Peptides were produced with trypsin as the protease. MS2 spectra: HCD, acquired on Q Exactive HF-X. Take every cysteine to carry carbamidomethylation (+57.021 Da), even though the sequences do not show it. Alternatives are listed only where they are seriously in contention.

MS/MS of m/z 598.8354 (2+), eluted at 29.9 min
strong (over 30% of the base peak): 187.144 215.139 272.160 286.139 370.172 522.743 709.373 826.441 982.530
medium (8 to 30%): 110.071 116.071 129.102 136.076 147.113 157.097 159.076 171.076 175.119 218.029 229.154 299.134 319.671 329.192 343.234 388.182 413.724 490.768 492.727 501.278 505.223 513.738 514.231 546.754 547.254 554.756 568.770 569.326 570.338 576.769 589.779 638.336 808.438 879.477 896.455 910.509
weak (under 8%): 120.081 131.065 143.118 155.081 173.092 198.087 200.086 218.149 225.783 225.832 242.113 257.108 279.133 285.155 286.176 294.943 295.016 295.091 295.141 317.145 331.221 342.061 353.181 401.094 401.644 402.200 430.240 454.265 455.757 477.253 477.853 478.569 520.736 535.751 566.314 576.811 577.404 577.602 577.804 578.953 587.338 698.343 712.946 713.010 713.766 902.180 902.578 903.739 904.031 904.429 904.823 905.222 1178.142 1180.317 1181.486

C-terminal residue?
K, lysine.

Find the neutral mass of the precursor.
1195.656 Da [(m/z − 1.00728) × 2].

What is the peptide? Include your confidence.
TLGVPERPEAK (fairly confident)

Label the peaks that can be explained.
ion	m/z
y1	147.11
y2	218.15
y7	826.44
y7 2+	413.72
y9	982.53
b2	215.14
b3	272.16
y1-H2O	129.10
a2	187.14

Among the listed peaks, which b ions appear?
b2 and b3.